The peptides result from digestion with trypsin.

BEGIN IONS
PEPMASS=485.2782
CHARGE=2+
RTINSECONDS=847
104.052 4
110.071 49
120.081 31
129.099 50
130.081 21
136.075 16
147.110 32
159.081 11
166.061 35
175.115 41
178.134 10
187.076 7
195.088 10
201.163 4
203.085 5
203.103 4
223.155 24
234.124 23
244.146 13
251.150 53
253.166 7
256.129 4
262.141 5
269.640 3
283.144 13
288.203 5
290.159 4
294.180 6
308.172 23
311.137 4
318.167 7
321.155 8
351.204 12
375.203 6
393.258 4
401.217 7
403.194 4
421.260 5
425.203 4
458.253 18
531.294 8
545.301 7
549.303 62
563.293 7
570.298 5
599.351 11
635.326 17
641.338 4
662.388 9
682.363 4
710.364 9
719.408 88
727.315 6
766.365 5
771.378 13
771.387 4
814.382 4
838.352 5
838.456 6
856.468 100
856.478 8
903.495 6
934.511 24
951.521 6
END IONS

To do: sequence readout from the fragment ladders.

The precursor sits at m/z 485.2782 with charge 2+, so the neutral mass is 968.542 Da.

Starting from water plus a proton (19.018), the y series reads from the C-terminus:
y1 147.110: +128.092 = K
y2 294.180: +147.070 = F
y3 351.204: +57.024 = G
y5 549.303: +198.099 = possibly P + T
y6 662.388: +113.085 = L/I
y7 719.408: +57.020 = G
y8 856.468: +137.060 = H
From the last y ion to the intact peptide (MH+): 113.08 = L/I

b series | from N-terminus | start H+ (1.007):
b2 251.150: +250.143 = possibly H + L/I
b3 308.172: +57.022 = G
b4 421.260: +113.088 = L/I

Result: LHGL[198.099]GFK, incomplete where a mass is shown. I and L are not distinguished.

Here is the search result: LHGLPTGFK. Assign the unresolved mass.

198.099 = PT (calculated 198.100)
Its calculated mass is 968.544 Da, and the precursor gives 968.542.

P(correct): 99%
Peak identities:
147.110 → y1
294.180 → y2
351.204 → y3
549.303 → y5
662.388 → y6
719.408 → y7
856.468 → y8
251.150 → b2
308.172 → b3
421.260 → b4
531.294 → y5-H2O
838.456 → y8-H2O
290.159 → b3-H2O
223.155 → a2
393.258 → a4
195.088 → int HG
256.129 → int PTG
403.194 → int PTGF
110.071 → H immonium
120.081 → F immonium